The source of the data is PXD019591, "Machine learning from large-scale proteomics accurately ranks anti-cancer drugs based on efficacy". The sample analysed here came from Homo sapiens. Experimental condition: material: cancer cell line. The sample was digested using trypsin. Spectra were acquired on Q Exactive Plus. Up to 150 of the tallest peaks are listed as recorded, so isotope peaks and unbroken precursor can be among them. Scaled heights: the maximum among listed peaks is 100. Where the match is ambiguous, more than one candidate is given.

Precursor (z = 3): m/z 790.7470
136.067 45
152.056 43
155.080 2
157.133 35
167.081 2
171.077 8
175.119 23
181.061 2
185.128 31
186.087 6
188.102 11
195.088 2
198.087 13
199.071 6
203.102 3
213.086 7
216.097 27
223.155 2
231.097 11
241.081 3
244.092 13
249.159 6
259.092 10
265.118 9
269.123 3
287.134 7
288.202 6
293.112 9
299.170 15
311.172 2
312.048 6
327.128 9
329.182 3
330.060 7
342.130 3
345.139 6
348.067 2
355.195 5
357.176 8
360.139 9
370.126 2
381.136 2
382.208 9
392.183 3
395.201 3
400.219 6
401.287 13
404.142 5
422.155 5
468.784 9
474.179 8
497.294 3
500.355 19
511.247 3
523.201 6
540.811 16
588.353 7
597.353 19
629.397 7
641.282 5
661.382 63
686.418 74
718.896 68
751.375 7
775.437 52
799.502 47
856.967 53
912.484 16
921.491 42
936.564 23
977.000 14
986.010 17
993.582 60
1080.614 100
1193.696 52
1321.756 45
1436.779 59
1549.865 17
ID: LANTEEYIDGALSGHLGEVLIR
Match confidence: almost certain
Mods: none
Molecular formula: C104H168N28O35
Protein: Small nuclear ribonucleoprotein F (SNRPF, P62306)
Residues: 44-65
Protein's organism: Homo sapiens
Measured neutral mass: 2369.219 Da
Peptide ends: one end was not made by the enzyme
Stretches of unproven order: L1-A2, G10-A11
Annotated peaks:
1080.614	y10
686.418	y6
718.896	y14^2
661.382	y13^2
993.582	y9
1436.779	y14
856.967	y16^2
1193.696	y11
775.437	y15^2
799.502	y7
1321.756	y13
921.491	y17^2
157.133	a2
185.128	b2
216.097	internal NT
175.119	y1
936.564	y8
500.355	y4
597.353	y11^2
1549.865	y15
986.010	y18^2
540.811	y10^2
912.484	y17-H2O^2
299.170	b3
977.000	y18-H2O^2
244.092	internal DGA
401.287	y3
198.087	internal NT-H2O
188.102	internal NT-CO
231.097	internal TE
259.092	internal EE
265.118	internal EY-CO
327.128	internal NTE-H2O
382.208	b4-H2O
360.139	internal TEE
293.112	internal EY
468.784	y8^2
474.179	internal NTEE
357.176	internal IDGA
629.397	y5
588.353	y11-H2O^2
213.086	internal TE-H2O
287.134	internal ANT
288.202	y2
186.087	internal AN
523.201	internal TEEY
345.139	internal NTE
400.219	b4
422.155	internal EEY
641.282	b6-NH3
404.142	internal EEY-H2O
511.247	b5-H2O
342.130	internal TEE-H2O
329.182	internal GALS
497.294	y9^2
241.081	internal EE-H2O
269.123	internal ANT-H2O
395.201	internal LSGH
392.183	internal YID
203.102	internal TE-CO
195.088	internal GH